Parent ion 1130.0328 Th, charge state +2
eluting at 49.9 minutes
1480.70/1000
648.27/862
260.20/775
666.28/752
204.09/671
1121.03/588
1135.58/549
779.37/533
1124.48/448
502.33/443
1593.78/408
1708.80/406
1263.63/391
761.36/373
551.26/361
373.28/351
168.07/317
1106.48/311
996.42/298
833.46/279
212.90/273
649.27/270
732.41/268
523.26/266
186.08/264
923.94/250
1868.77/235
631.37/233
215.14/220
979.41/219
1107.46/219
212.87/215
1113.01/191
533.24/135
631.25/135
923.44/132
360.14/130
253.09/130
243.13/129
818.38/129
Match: EIGNHDLGC[+57.0215]GAGSGTTTEEILK - 99%
Molecular formula: C92H151N27O37S | Calculated monoisotopic mass: 2258.0485 Da | Error: +1.1 ppm | Intensity explained: 82% | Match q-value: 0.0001 | Protein's organism: Dreissena polymorpha
Peak identities:
y2+: 260.20
y3+: 373.28
y4+: 502.33
y5+: 631.37
y6+: 732.41
y7+: 833.46
y11+: 1135.58
y13+: 1263.63
y15+: 1480.70
y16+: 1593.78
y17+: 1708.80
y18++: 923.44
b2+: 243.13
b5+: 551.26
b6+: 666.28
b7+: 779.37
b9+: 996.42
b11+: 1124.48
b5-H2O+: 533.24
b6-H2O+: 648.27
b7-H2O+: 761.36
b8-H2O+: 818.38
b11-H2O+: 1106.48
b11-NH3+: 1107.46
b19-H2O+: 1868.77
a2+: 215.14
a5+: 523.26
precursor-H2O++: 1121.03
internal HD: 253.09
internal TEE: 360.14
y18++ iso1: 923.94

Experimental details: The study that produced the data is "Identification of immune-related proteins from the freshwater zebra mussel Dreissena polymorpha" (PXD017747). The sample analysed here came from Dreissena polymorpha. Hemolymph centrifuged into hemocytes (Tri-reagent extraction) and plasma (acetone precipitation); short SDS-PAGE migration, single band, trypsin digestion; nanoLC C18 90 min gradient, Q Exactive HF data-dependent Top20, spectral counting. The digest was prepared with trypsin. Instrument = Q Exactive HF.